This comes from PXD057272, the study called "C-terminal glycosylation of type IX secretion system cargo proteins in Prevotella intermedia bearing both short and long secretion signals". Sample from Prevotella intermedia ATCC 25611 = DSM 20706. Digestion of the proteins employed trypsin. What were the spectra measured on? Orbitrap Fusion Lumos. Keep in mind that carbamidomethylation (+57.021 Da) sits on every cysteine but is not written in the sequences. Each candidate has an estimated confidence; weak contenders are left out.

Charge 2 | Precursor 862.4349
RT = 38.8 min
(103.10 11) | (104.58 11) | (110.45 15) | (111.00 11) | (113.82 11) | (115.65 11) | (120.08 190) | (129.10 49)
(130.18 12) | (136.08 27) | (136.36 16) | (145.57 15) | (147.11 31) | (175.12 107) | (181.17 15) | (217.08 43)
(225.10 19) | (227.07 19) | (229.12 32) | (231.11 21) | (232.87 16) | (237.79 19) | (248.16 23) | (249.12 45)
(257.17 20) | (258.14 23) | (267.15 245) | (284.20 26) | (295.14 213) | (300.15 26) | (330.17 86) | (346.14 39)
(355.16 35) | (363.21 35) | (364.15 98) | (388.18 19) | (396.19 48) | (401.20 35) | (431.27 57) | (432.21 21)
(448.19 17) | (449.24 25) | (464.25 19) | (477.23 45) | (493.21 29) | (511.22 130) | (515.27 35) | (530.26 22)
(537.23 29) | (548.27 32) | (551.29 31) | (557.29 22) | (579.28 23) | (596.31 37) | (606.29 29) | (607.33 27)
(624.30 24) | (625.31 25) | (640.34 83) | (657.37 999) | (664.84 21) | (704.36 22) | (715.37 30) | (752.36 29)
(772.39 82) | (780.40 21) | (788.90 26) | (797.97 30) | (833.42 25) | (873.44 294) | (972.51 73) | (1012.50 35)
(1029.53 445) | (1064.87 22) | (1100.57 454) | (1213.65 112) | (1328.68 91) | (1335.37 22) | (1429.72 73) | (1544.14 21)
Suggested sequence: FFTDLAGVTDPEQKR
Reliability: 99%
Alternatives: nothing close
Mods: none
Precursor error: -1.4 ppm
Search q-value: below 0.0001
Taxon: Prevotella intermedia
Order not shown by the fragments: P11-E12, Q13-K14
Fragment assignments: 120.08 [immonium F], 175.12 [y1+], 217.08 [int. TD], 229.12 [int. DL], 231.11 [int. FT-H2O], 249.12 [int. FT], 258.14 [int. GVT], 267.15 [a2+], 295.14 [b2+], 300.15 [int. DLA], 330.17 [int. TDL], 346.14 [int. FTD-H2O], 355.16 [int. PEQ], 364.15 [int. FTD], 396.19 [b3+], 401.20 [int. TDLA], 431.27 [y3+], 477.23 [int. FTDL], 493.21 [b4-H2O+], 511.22 [b4+], 515.27 [y9++], 596.31 [a5+], 606.29 [b5-H2O+], 607.33 [y11++], 624.30 [b5+], 640.34 [y5-NH3+], 657.37 [y5+], 664.84 [y12++], 715.37 [y13++], 752.36 [b7+], 772.39 [y6+], 788.90 [y14++], 833.42 [b8-H2O+], 873.44 [y7+], 972.51 [y8+], 1012.50 [y9-NH3+], 1029.53 [y9+], 1100.57 [y10+], 1213.65 [y11+], 1328.68 [y12+], 1429.72 [y13+]